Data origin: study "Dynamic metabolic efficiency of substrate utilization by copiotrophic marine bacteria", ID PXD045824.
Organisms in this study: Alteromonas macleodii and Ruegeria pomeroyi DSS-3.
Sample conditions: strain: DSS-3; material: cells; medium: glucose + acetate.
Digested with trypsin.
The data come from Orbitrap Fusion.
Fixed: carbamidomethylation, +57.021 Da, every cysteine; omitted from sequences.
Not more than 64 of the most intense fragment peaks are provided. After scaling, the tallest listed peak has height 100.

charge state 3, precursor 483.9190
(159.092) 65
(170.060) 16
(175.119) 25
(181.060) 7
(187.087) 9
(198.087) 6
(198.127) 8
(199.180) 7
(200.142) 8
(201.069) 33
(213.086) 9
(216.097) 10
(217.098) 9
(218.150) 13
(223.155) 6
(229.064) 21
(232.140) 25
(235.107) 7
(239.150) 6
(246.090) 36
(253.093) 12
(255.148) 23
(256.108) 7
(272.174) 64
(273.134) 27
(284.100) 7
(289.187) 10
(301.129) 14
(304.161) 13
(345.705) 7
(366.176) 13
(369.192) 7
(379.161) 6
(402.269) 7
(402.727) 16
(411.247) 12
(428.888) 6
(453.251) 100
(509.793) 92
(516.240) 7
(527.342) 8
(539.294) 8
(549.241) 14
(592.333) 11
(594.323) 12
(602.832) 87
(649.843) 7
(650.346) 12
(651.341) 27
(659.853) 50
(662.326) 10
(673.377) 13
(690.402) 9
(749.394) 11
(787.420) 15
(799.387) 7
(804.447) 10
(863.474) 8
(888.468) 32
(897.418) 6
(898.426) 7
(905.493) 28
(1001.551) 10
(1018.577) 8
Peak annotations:
y1 +R	175.12
y2 +P	272.17
y4 +VR	527.34
y5 +Y	690.40
y5^2+	345.71
y6 +N	804.45
y6^2+	402.73
y7 +T	905.49
y7^2+	453.25
y8 +I	1018.58
y8^2+	509.79
y9^2+ +W	602.83
y10^2+ +N	659.85
b2 +MN	246.09
y2-NH3	255.15
y3-NH3	411.25
y5-NH3	673.38
y6-NH3	787.42
y7-NH3	888.47
y8-NH3	1001.55
y9-NH3^2+	594.32
y10-NH3^2+	651.34
b2-NH3	229.06
internal TN-H2O	198.09
internal TN	216.10
internal NW-CO	273.13
internal NW	301.13
internal TNY	379.16
imm W	159.09
Match: MNWITNYVRPR
Est. probability: 99%
Competing matches: n/a
Elemental formula: C65H100N20O16S | Matched intensity: 70% | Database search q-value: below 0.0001 | From protein: Acetyl-coenzyme A carboxylase carboxyl transferase subunit beta (accD, Q5LLV4) | Residues: 1-11 | Precursor neutral mass: 1448.735 Da